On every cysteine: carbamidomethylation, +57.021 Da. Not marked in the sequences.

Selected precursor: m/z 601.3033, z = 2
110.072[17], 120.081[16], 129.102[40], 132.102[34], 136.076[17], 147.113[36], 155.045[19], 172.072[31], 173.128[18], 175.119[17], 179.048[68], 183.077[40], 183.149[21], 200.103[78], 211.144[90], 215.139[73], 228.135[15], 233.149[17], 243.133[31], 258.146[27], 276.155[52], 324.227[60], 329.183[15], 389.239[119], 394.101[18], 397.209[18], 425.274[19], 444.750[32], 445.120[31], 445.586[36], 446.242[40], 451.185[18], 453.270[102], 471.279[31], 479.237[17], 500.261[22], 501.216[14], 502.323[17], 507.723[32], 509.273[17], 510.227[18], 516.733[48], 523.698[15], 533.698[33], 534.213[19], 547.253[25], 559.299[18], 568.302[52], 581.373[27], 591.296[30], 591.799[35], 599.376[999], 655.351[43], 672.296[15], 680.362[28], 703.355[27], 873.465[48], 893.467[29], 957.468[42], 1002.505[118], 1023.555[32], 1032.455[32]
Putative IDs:
#1 AQEGLRPGTLC 0.99
Precursor error: -0.0 ppm
Explained intensity: 15%
Backbone bonds with an ion: 5 of 10
Taxon: Homo sapiens
Precursor neutral mass: 1200.592 Da
Peptide ends: one end was not made by the enzyme
Peak assignments:
110.072[17] = ?, 120.081[16] = ?, 129.102[40] = ?, 132.102[34] = ?, 136.076[17] = ?, 147.113[36] = ?, 155.045[19] = ?, 172.072[31] = ?, 173.128[18] = ?, 175.119[17] = ?, 179.048[68] = y1, 183.077[40] = b2-17, 183.149[21] = ?, 200.103[78] = b2, 211.144[90] = ?, 215.139[73] = ?, 228.135[15] = ?, 233.149[17] = ?, 243.133[31] = ?, 258.146[27] = ?, 276.155[52] = ?, 324.227[60] = ?, 329.183[15] = ?, 389.239[119] = ?, 394.101[18] = ?, 397.209[18] = ?, 425.274[19] = ?, 444.750[32] = ?, 445.120[31] = ?, 445.586[36] = ?, 446.242[40] = ?, 451.185[18] = ?, 453.270[102] = ?, 471.279[31] = ?, 479.237[17] = ?, 500.261[22] = ?, 501.216[14] = ?, 502.323[17] = ?, 507.723[32] = ?, 509.273[17] = ?, 510.227[18] = ?, 516.733[48] = ?, 523.698[15] = ?, 533.698[33] = ?, 534.213[19] = ?, 547.253[25] = y5, 559.299[18] = ?, 568.302[52] = ?, 581.373[27] = ?, 591.296[30] = ?, 591.799[35] = ?, 599.376[999] = ?, 655.351[43] = b6, 672.296[15] = ?, 680.362[28] = ?, 703.355[27] = y6, 873.465[48] = y8, 893.467[29] = ?, 957.468[42] = ?, 1002.505[118] = y9, 1023.555[32] = b10, 1032.455[32] = ?

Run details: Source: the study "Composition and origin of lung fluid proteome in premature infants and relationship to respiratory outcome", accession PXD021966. Material from Homo sapiens was analysed. Recorded for this sample: material: tracheal aspirate; clinical group: intubated premature infant with lung injury. Protease: trypsin. Precursors were fragmented using HCD; instrument: Q Exactive.